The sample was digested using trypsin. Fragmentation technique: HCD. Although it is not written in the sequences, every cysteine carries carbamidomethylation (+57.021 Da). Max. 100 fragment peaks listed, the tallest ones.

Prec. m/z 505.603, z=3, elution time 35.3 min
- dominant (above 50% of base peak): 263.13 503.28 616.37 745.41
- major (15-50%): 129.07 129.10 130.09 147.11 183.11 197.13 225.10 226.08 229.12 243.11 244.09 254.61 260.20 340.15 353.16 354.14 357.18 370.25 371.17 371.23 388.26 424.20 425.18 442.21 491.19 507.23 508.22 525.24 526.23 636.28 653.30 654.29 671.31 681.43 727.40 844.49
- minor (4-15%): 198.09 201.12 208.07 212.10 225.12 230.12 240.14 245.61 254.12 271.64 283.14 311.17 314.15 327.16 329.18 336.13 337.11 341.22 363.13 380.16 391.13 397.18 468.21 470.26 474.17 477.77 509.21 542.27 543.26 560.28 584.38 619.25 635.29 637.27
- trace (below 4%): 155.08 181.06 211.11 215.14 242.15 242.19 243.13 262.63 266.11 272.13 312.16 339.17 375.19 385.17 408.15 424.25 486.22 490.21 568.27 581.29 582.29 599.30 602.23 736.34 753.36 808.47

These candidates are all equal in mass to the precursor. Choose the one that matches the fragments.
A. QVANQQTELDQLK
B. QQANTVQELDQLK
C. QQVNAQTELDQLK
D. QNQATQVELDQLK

The answer is D. For the b and y ions, the match counts are 6 for A, 8 for B, 6 for C and 12 for D.

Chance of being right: 99%
Peaks accounted for:
* 616.37 = y5
* 745.41 = y6
* 503.28 = y4
* 354.14 = b3-17
* 357.18 = internal QVE
* 844.49 = y7
* 525.24 = b5-18
* 442.21 = b4
* 727.40 = y6-18
* 244.09 = internal DQ
* 226.08 = b2-17
* 653.30 = b6-18
* 371.23 = y3-17
* 371.17 = b3
* 243.11 = b2
* 671.31 = b6
* 424.20 = b4-18
* 425.18 = b4-17
* 229.12 = internal VE
* 260.20 = y2
* 388.26 = y3
* 353.16 = b3-18
* 147.11 = y1
* 370.25 = y3-18
* 654.29 = b6-17
* 129.10 = y1-18
* 225.10 = b2-18
* 130.09 = y1-17
* 225.12 = internal EL-18
* 212.10 = internal TQ-18
* 201.12 = internal VE-28
* 543.26 = b5
* 230.12 = internal TQ
* 314.15 = internal NQA
* 477.77 = y8-18(2+)
* 329.18 = internal TQV
* 311.17 = internal TQV-18
* 470.26 = internal QVEL
* 753.36 = b7-17
* 339.17 = internal QVE-18
* 211.11 = internal VE-18
* 242.15 = internal QL
* 243.13 = internal EL
* 242.19 = y2-18
* 215.14 = internal EL-28